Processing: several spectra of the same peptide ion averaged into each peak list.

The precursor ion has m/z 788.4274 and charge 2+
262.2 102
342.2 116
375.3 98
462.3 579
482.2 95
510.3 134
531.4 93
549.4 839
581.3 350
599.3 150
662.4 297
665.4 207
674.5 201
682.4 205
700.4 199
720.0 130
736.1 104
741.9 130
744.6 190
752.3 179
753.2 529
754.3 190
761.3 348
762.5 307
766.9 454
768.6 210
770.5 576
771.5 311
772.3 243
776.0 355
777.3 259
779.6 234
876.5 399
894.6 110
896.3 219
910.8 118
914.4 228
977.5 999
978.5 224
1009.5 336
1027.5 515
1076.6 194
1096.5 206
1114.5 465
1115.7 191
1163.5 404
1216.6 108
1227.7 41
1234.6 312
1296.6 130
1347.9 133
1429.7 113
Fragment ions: 262.2 = y(2) +DK, 375.3 = y(3) +L, 462.3 = y(4) +S, 549.4 = y(5) +S, 662.4 = y(6) +I, 761.3 = y(7) +V, 876.5 = y(8) +D, 977.5 = y(9) +T, 1076.6 = y(10) +V, 1163.5 = y(11) +S, 1234.6 = y(12) +A, 1347.9 = y(13) +I, 674.5 = y(13)^2, 342.2 = b(3) +DII, 599.3 = b(6) +ASV, 700.4 = b(7) +T, 914.4 = b(9) +DV, 1027.5 = b(10) +I, 1114.5 = b(11) +S, 1429.7 = b(14) +SLD, 1216.6 = y(12)-18, 665.4 = y(13)-18^2, 482.2 = b(5)-18, 581.3 = b(6)-18, 682.4 = b(7)-18, 896.3 = b(9)-18, 1009.5 = b(10)-18, 1096.5 = b(11)-18, 1296.6 = b(13)-18, 779.6 = precursor-18^2, 978.5 = y(9) M+1, 1115.7 = b(11) M+1
Interpretation: DIIASVTDVISSLDK
Match probability: 0.99
Theoretical neutral mass: 1574.8403 Da
Explained intensity: 66%
Source protein: Start control protein cdc10 (cdc10, P01129)
Protein's organism: Schizosaccharomyces pombe
Order not shown by the fragments: D1-I2

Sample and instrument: The origin of the sample is Schizosaccharomyces pombe. Acquired with CID fragmentation. Low-resolution MS/MS; allow 0.5 m/z on fragment masses.